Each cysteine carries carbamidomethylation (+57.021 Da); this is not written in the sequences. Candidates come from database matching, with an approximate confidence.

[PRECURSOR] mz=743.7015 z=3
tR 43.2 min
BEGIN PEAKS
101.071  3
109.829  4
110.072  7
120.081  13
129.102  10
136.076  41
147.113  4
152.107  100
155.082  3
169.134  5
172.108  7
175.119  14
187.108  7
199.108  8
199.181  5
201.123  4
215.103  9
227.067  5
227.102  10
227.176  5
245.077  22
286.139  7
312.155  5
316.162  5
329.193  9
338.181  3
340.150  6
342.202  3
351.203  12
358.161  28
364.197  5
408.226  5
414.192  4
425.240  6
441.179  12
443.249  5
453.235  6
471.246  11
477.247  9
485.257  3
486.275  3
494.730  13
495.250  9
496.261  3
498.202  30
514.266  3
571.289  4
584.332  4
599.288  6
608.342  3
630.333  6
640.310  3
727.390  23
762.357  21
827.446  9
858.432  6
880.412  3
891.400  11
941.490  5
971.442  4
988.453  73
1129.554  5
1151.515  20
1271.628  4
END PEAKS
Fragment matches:
m/z 175.119: y_1
m/z 338.181: y_2
m/z 599.288: y_4
m/z 762.357: y_5
m/z 891.400: y_6
m/z 988.453: y_7
m/z 494.730: y_7^2+
m/z 1151.515: y_8
m/z 245.077: b_2
m/z 358.161: b_3
m/z 471.246: b_4
m/z 584.332: b_5
m/z 227.067: b_2-18
m/z 340.150: b_3-18
m/z 453.235: b_4-18
m/z 443.249: a_4
m/z 155.082: GP internal
m/z 199.108: PE-28 internal
m/z 199.181: LL-28 internal
m/z 201.123: IS internal
m/z 227.102: PE internal
m/z 227.176: LL internal
m/z 342.202: DLL internal
m/z 351.203: PGK[+68.0262] internal
m/z 408.226: GPGK[+68.0262] internal
m/z 514.266: PGK[+68.0262]Y internal
m/z 120.081: immonium F
m/z 136.076: immonium Y
Candidate: EDLLISGPGK[+68.0262]YPEYNFYR, 99%
Chemical formula: C105H149N23O31
Bonds covered: 11 of 17
From protein: NADH-quinone oxidoreductase subunit I (nuoI, P0AFD8)
Position in protein: 135-152
Taxon: Escherichia coli

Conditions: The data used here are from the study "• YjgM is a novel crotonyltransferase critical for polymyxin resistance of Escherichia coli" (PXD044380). Species: Escherichia coli. Protease used: trypsin. Instrument: Q Exactive (fragmentation by HCD).